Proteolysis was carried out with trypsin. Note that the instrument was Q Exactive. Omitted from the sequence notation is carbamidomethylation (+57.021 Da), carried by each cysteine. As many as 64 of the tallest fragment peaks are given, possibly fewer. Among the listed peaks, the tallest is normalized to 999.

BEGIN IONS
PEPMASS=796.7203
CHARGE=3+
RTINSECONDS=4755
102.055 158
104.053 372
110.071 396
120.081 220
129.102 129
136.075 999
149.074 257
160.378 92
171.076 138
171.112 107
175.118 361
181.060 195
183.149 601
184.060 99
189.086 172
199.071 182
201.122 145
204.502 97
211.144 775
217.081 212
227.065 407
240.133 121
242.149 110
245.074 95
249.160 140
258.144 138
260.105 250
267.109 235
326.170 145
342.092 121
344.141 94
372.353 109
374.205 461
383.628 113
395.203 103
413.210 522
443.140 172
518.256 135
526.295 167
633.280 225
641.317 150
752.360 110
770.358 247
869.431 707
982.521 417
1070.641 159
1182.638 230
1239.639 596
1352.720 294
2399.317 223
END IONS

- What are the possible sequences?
  1. EDDTSDPLYIGSLIVEDIHEK (prob. 0.99)

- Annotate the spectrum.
  413.21 y3, 526.30 y4, 641.32 y5, 770.36 y6, 869.43 y7, 982.52 y8, 1182.64 y10, 1239.64 y11, 1352.72 y12, 245.07 b2, 129.10 y1-H2O, 258.14 y2-H2O, 395.20 y3-H2O, 752.36 y6-H2O, 227.07 b2-H2O, 342.09 b3-H2O, 443.14 b4-H2O, 102.06 a1, 217.08 a2, 171.08 TS-H2O internal, 171.11 IG internal, 189.09 TS internal, 201.12 SL internal, 326.17 DPL internal, 344.14 VED internal, 374.21 PLY internal, 110.07 immonium H, 136.08 immonium Y

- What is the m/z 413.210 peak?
  Ion y3 is the peak at m/z 413.210: the last 3 residues (HEK), charge 1+.

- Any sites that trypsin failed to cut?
  No missed sites.